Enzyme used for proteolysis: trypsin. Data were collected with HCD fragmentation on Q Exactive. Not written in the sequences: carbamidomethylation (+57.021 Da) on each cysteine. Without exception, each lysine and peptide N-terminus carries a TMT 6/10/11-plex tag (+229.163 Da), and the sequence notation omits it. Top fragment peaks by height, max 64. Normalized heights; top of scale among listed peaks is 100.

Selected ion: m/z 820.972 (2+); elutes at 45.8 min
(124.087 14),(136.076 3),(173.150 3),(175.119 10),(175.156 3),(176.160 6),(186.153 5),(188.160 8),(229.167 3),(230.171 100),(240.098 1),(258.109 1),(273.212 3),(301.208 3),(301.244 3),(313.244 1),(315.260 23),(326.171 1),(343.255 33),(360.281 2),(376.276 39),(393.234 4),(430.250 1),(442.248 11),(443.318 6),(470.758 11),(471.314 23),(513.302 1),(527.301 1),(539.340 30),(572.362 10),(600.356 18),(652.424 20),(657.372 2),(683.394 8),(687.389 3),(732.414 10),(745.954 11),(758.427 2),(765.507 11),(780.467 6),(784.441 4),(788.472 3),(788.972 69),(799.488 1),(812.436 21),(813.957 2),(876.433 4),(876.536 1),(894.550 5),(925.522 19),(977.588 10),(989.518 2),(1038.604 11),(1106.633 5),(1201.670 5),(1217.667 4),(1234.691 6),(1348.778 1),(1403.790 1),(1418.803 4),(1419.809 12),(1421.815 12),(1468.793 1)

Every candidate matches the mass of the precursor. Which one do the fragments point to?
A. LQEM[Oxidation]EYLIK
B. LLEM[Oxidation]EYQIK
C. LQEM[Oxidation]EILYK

C, peptide LQEM[Oxidation]EILYK. Matched ions (b and y): 7 for A, 4 for B and 10 for C.

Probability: 0.99
Identified fragments: {"imm Y": 136.076, "whole tag": 230.171, "a(1)": 315.260, "b(1)": 343.255, "y(1)": 376.276, "a(2)": 443.318, "b(2)": 471.314, "y(2)": 539.340, "a(3)": 572.362, "b(3)": 600.356, "y(3)": 652.424, "b(4)-CH4SO": 683.394, "y(4)": 765.507, "parent-CH4SO++": 788.972, "b(5)-CH4SO": 812.436, "b(5)": 876.433, "y(5)-H2O": 876.536, "y(5)": 894.550, "b(6)-CH4SO": 925.522, "y(6)-CH4SO": 977.588, "b(6)": 989.518, "b(7)-CH4SO": 1038.604, "y(7)-CH4SO": 1106.633, "b(8)-CH4SO": 1201.670, "y(8)-CH4SO": 1234.691}